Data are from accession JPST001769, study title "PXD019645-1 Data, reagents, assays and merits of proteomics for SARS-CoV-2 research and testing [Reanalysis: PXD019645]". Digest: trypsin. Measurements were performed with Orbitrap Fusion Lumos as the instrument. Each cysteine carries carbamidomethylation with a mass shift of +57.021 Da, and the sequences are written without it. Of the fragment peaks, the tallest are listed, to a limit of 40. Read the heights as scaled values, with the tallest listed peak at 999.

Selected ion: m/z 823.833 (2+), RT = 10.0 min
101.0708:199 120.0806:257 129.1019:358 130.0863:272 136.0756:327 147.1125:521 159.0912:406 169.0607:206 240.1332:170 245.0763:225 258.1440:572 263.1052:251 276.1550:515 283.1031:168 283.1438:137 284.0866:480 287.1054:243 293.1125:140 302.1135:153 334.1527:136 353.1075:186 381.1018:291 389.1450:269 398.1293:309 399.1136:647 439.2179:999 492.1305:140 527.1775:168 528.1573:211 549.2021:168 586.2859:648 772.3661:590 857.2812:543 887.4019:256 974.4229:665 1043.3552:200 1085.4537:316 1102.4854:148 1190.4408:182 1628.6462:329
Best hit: QGDDEQSDWFYEK
Match probability: 99%
Formula: C72H95N17O28 | Monoisotopic mass: 1645.6532 Da | Intensity explained: 82% | Backbone bonds with an ion: 7 of 12 | Measured neutral mass: 1645.651 Da | Stretches of unproven order: Q1-E5, S7-D8
Peak labels: a1 at 101.0708; F immonium at 120.0806; y1-H2O at 129.1019; y1-NH3 at 130.0863; Y immonium at 136.0756; y1 at 147.1125; W immonium at 159.0912; b2-NH3 at 169.0607; int DE at 245.0763; y2-H2O at 258.1440; y2 at 276.1550; b3-H2O at 283.1031; b3-NH3 at 284.0866; int YE at 293.1125; int DW at 302.1135; int WF at 334.1527; int SDW at 389.1450; b4-H2O at 398.1293; b4-NH3 at 399.1136; y3 at 439.2179; b5-H2O at 527.1775; b5-NH3 at 528.1573; y4 at 586.2859; y5 at 772.3661; b8-H2O at 857.2812; y7 at 974.4229; y8-NH3 at 1085.4537; y8 at 1102.4854; b10-H2O at 1190.4408